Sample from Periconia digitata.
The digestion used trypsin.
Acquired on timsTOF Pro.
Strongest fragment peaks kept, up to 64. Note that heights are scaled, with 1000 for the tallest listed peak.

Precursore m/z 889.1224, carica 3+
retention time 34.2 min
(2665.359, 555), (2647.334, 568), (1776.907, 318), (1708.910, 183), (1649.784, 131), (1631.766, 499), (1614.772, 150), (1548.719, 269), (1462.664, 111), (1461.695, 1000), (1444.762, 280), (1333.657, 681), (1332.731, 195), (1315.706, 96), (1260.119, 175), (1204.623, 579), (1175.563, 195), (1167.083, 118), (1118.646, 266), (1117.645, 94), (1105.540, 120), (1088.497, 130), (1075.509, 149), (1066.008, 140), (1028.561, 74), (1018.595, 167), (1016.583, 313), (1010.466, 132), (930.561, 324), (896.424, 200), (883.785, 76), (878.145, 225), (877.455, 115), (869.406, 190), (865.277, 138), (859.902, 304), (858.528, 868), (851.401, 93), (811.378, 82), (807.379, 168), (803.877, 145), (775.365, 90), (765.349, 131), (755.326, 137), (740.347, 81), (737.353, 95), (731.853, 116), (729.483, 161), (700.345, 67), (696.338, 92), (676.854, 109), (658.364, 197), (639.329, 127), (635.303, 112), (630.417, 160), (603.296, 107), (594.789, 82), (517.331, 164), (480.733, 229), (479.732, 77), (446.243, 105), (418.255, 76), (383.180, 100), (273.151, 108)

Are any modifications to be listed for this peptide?
No modification to report.

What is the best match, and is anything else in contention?
APIHTDPPEFVEQSTSAEVLVTGIK [0.99]

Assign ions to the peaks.
- b9(2+), 479.73
- y5, 517.33
- y6, 630.42
- b6, 635.30
- y13-NH3(2+), 658.36
- y7, 729.48
- y8, 858.53
- b16-H2O(2+), 859.90
- y10, 1016.58
- b20-H2O(2+), 1066.01
- b10, 1105.54
- y11, 1117.65
- b11, 1204.62
- b24(2+), 1260.12
- y13-NH3, 1315.71
- y13, 1332.73
- b12, 1333.66
- y14-NH3, 1444.76
- b13, 1461.70
- b14, 1548.72
- b15-H2O, 1631.77
- b15, 1649.78
- precursor, 2665.36

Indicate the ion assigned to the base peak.
Ion: b13. m/z: 1461.695. Corresponds to the first 13 residues (APIHTDPPEFVEQ), charge 1+.

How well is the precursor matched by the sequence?
The calculated m/z equals 889.1288; accordingly, the error equals -7.2 ppm.

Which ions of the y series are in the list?
y5, y6, y7, y8, y10, y11 and y13.

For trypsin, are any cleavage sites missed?
None were missed.